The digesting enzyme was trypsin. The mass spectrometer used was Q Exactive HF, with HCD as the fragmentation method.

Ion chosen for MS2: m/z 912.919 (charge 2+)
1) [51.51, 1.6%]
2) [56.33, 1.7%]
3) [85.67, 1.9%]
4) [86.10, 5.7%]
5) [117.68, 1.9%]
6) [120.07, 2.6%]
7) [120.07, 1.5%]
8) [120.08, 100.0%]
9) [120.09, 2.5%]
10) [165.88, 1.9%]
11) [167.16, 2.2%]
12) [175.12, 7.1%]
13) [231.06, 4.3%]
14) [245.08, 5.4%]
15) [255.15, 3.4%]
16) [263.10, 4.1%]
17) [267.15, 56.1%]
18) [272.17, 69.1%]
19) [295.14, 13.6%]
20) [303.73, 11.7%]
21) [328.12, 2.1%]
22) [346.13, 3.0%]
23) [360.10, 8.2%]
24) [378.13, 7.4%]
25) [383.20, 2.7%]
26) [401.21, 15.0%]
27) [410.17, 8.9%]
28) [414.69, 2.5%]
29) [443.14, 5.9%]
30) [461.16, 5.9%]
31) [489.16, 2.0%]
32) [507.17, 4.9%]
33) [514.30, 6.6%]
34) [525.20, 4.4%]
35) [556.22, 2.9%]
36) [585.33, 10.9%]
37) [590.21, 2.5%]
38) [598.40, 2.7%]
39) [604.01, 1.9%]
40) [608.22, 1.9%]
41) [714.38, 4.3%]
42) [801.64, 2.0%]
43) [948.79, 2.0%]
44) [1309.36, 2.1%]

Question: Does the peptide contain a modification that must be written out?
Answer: No, none.

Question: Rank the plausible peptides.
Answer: FFDDETINEEALEPR
P(correct): 0.99

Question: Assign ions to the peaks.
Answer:
mz,ion
86.10,imm L/I
120.08,imm F
175.12,y1
231.06,int DD
245.08,int DE
255.15,y2-NH3
263.10,int FD
267.15,a2
272.17,y2
295.14,b2
328.12,int DET-H2O
346.13,int DET
360.10,int DDE
378.13,int FDD
383.20,y3-H2O
401.21,y3
410.17,b3
507.17,int FDDE
514.30,y4
525.20,b4
585.33,y5
714.38,y6